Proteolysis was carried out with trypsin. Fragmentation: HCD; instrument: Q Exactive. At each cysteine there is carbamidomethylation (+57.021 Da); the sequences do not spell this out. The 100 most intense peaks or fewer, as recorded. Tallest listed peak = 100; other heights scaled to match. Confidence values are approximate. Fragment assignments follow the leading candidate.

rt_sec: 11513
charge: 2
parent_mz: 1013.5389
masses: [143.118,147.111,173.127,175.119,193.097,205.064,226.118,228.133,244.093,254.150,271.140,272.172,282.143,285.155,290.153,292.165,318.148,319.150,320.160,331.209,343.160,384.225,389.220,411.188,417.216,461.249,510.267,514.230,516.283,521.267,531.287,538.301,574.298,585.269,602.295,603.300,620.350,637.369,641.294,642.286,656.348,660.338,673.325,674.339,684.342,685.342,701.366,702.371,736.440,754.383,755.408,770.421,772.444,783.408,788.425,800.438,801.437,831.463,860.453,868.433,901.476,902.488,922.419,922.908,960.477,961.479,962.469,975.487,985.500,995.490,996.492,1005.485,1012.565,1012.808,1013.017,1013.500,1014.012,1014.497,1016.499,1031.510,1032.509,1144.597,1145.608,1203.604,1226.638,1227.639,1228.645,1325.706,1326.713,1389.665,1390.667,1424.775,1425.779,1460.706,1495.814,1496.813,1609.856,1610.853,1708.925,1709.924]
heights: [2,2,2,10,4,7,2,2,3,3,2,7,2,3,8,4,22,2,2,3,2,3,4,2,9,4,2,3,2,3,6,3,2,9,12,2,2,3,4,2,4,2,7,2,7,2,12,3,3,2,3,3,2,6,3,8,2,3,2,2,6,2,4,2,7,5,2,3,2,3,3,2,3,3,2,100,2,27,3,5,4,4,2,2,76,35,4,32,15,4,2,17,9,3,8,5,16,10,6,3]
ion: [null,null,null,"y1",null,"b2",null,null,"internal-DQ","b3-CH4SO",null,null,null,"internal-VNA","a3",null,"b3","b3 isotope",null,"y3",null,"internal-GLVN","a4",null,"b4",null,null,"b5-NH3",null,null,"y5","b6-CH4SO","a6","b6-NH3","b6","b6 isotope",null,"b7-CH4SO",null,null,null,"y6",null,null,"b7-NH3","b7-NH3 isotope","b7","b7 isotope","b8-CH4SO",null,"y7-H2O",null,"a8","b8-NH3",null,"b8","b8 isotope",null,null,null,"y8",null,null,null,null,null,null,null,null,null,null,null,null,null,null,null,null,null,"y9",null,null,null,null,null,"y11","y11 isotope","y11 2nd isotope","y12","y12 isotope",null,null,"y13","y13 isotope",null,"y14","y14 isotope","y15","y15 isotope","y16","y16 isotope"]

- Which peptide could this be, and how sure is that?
  * M[+15.9949]GLVNAVVPLDQLEAEGVR - confident

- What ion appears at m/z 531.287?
  m/z 531.287, ion y5, the last 5 residues (AEGVR), charge 1+.

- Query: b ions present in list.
  b2, b3, b4, b6, b7 and b8.

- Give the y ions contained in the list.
  y1, y3, y5, y6, y8, y9, y11, y12, y13, y14, y15 and y16.